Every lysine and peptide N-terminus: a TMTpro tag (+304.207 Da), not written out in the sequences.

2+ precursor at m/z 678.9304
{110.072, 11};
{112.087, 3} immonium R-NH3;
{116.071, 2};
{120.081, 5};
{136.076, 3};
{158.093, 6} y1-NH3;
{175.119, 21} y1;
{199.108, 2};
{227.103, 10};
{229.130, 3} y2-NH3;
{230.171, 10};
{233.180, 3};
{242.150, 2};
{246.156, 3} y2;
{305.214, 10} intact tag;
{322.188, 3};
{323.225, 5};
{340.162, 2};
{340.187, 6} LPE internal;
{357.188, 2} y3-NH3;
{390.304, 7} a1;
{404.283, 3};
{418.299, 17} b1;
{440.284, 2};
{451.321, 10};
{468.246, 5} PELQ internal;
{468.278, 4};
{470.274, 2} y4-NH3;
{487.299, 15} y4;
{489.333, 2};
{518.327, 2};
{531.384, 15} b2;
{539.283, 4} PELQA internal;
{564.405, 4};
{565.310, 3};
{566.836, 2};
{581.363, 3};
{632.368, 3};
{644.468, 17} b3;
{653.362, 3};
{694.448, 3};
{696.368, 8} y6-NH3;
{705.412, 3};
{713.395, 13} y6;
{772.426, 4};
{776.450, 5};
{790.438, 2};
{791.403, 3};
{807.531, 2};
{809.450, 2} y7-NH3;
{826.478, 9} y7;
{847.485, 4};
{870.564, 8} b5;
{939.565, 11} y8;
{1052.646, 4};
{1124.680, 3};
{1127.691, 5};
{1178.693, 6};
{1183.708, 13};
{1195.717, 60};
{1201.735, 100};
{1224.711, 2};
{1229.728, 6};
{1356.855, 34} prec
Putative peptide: LILPELQAR
Chance of being right: 99%
Runners-up: none found
PTMs: only the fixed ones | Molecular formula: C56[13C]7H110N14[15N]2O16 | Calculated monoisotopic mass: 1355.8461 Da | Error: +0.1 ppm | Explained intensity: 40% | Bond coverage: 6 of 8 | Source protein: Stimulator of interferon genes protein (STING1, Q86WV6) | Measured neutral mass: 1355.846 Da | Order not fixed by the main ion series: P4-E5, L6-Q7

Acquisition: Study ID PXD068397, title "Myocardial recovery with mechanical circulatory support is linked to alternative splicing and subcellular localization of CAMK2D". Sample organism: Homo sapiens. Proteolysis: trypsin. MS instrument: Q Exactive HF-X. Processing: isotope clusters collapsed and converted to charge 1; other peaks left as measured.